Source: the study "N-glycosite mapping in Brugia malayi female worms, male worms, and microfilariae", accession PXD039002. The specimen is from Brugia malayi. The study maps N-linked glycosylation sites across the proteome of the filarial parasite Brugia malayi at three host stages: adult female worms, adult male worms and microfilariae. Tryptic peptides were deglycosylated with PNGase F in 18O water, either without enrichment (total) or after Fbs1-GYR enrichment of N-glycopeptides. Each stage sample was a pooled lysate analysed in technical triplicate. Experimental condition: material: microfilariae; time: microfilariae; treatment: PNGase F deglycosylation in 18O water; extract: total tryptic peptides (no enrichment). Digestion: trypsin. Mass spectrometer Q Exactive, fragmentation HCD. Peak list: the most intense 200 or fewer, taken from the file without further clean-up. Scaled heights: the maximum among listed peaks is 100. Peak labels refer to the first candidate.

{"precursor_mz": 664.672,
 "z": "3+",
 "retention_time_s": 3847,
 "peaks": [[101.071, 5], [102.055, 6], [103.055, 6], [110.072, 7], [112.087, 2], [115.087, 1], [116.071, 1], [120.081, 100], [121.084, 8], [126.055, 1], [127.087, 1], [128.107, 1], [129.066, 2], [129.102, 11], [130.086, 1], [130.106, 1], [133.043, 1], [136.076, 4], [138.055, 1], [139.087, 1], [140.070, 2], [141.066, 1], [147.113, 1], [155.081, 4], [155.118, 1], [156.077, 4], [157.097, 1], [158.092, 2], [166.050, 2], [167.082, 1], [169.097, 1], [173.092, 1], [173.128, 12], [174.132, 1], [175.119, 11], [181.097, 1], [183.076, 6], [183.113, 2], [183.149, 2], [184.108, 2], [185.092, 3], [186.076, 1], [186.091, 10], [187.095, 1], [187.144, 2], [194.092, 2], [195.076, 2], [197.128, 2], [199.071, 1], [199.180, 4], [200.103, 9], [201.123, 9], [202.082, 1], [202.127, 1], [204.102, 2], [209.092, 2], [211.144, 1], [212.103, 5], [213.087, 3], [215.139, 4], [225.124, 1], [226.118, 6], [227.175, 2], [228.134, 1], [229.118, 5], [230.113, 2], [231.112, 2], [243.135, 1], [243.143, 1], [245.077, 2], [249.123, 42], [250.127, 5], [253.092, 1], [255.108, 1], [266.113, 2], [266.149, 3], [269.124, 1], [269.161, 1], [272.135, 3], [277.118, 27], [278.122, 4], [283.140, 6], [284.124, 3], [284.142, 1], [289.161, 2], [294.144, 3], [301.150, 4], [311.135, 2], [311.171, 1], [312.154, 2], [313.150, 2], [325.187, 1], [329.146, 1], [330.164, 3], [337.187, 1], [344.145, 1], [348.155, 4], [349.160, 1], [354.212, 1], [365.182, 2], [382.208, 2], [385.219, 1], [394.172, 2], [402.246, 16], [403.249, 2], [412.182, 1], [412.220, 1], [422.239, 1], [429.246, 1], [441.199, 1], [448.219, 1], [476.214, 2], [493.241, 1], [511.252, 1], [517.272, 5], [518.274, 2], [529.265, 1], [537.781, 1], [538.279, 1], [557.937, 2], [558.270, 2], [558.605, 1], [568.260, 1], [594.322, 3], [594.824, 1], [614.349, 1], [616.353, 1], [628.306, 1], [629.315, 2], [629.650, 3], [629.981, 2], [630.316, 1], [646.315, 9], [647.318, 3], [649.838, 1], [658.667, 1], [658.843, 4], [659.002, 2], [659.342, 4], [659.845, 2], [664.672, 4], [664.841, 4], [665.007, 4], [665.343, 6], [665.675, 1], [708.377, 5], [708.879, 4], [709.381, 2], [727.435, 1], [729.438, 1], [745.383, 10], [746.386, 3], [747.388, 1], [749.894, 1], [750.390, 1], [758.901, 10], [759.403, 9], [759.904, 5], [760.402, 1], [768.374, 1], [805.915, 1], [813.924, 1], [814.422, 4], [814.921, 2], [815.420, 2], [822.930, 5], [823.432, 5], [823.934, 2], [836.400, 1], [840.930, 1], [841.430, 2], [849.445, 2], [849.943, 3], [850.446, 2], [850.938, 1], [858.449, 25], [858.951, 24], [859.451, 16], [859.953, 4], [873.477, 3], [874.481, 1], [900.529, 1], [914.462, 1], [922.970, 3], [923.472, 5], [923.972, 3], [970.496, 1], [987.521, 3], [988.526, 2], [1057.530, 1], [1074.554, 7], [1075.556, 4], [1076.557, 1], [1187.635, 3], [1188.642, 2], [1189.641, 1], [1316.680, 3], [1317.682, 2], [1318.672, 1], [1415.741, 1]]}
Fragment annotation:
120.081 imm. F
249.123 a2
277.118 b2
858.449 y15^2
858.951 y15^2 iso1
859.451 y15^2 iso2
402.246 y3
173.128 internal TV-CO
175.119 y1
745.383 y6
758.901 y13^2
201.123 internal TV
200.103 internal AQ
759.403 y13^2 iso1
646.315 y5
121.084 imm. F iso1
1074.554 y9
102.055 imm. E
665.343 prec^3 iso2
283.140 internal AQT-H2O
229.118 internal VE
517.272 y4
101.071 imm. Q
759.904 y13^2 iso2
250.127 a2 iso1
823.432 y14^2 iso1
822.930 y14^2
212.103 internal QT-H2O
708.377 y12^2
923.472 y16^2 iso1
348.155 b3
665.007 prec^3 iso1
278.122 b2 iso1
659.342 y11^2 iso1
215.139 internal EL-CO
658.843 y11^2
301.150 internal AQT
859.953 y15^2 iso3
1075.556 y9 iso1
664.672 prec^3
708.879 y12^2 iso1
814.422 y14-NH3^2
647.318 y5 iso1
922.970 y16^2
1187.635 y10
272.135 y2-NH3
987.521 y8
873.477 y7
330.164 internal TVE
923.972 y16^2 iso2
1316.680 y11
746.386 y6 iso1
594.322 y10^2
849.943 y15-NH3^2
311.135 internal EAQ-H2O
403.249 y3 iso1
312.154 internal TVE-H2O
814.921 y14-NH3^2 iso1
158.092 y1-NH3
183.113 internal TV-H2O
849.445 y15-H2O^2
112.087 imm. R-NH3
988.526 y8 iso1
230.113 internal QT
1317.682 y11 iso1
289.161 y2
850.446 y15-NH3^2 iso1
823.934 y14^2 iso2
815.420 y14-NH3^2 iso2
659.002 prec-H2O^3 iso1
1188.642 y10 iso1
709.381 y12^2 iso2
245.077 internal ED
518.274 y4 iso1
659.845 y11^2 iso2
476.214 b4
1057.530 y9-NH3
658.667 prec-H2O^3
813.924 y14-H2O^2
1076.557 y9 iso2
385.219 y3-NH3
874.481 y7 iso1
537.781 y9^2
594.824 y10^2 iso1
225.124 internal EL-H2O
202.082 internal SN
665.675 prec^3 iso3
914.462 y16-NH3^2
649.838 y11-H2O^2
747.388 y6 iso2
429.246 internal SNKV
228.134 internal LN
243.135 internal EL
1189.641 y10 iso2
243.143 internal NK
349.160 b3 iso1
202.127 internal TV iso1
344.145 internal VED
538.279 y9^2 iso1
1415.741 y12
970.496 y8-NH3
174.132 internal TV-CO iso1
760.402 y13^2 iso3
749.894 y13-H2O^2
628.306 y5-H2O
284.142 internal AQT-H2O iso1
529.265 y9-NH3^2
329.146 internal EAQ
750.390 y13-H2O^2 iso1
448.219 a4
Possible identities:
1) FEAQTVELSNKVEDLNR (prob. 0.99)
Mods: none; Elemental formula: C85H138N24O31; Calculated monoisotopic mass: 1990.9960 Da; Matched intensity: 76%; Backbone bonds with an ion: 16 of 16; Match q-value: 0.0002; Precursor neutral mass: 1990.994 Da; Order taken from the database: none